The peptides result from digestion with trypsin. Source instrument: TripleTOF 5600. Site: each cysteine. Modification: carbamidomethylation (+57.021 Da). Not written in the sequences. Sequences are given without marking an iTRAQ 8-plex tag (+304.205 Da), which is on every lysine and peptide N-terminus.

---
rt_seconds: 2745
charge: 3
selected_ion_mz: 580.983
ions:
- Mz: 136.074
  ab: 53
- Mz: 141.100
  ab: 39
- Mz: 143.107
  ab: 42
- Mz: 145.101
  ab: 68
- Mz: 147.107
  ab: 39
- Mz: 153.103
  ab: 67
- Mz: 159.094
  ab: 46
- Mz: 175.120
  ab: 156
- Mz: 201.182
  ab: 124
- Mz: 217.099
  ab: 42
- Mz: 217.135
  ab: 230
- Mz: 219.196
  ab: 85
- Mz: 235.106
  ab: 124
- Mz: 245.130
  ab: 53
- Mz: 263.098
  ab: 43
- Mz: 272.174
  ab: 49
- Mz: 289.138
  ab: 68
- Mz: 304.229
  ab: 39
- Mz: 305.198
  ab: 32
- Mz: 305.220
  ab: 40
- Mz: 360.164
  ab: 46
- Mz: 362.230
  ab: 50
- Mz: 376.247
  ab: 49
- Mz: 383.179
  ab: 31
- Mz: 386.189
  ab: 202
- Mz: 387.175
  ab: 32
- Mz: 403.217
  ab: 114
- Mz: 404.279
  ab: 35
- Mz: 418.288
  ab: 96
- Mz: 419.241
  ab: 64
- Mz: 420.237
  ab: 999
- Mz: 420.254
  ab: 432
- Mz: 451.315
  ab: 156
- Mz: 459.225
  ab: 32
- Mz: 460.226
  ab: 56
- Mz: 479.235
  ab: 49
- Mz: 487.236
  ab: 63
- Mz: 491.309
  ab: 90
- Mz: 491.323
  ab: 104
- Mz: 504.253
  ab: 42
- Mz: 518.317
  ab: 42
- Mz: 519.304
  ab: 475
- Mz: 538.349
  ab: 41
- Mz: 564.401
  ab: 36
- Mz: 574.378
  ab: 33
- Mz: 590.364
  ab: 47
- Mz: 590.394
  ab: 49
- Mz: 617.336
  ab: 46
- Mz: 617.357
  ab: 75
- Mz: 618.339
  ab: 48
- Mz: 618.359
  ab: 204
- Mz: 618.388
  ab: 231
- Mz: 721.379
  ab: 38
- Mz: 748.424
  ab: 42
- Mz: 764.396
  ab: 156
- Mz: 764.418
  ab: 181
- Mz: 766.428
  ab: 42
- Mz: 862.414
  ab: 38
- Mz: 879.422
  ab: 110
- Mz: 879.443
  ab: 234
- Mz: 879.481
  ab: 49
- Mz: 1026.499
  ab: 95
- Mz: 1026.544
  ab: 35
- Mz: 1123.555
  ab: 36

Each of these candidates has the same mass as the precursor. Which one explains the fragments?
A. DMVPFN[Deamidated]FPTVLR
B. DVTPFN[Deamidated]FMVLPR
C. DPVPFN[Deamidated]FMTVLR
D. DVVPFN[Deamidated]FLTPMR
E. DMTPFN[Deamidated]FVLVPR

Answer: D, DVVPFN[Deamidated]FLTPMR. Count of matched b and y ions: 2 for A, 4 for B, 3 for C, 11 for D and 3 for E.

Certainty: 99%
Interpreted peaks: 420.237 is b1 | 519.304 is b2 | 879.443 is y7 | 618.388 is b3 | 386.189 is y3-NH3 | 764.418 is y6 | 175.120 is y1 | 403.217 is y3 | 1026.499 is y8 | 491.309 is a2 | 289.138 is y2-NH3 | 487.236 is y4-NH3 | 617.336 is y5 | 504.253 is y4 | 862.414 is y7-NH3 | 1123.555 is y9 | 459.225 is int. VPFN[Deamidated]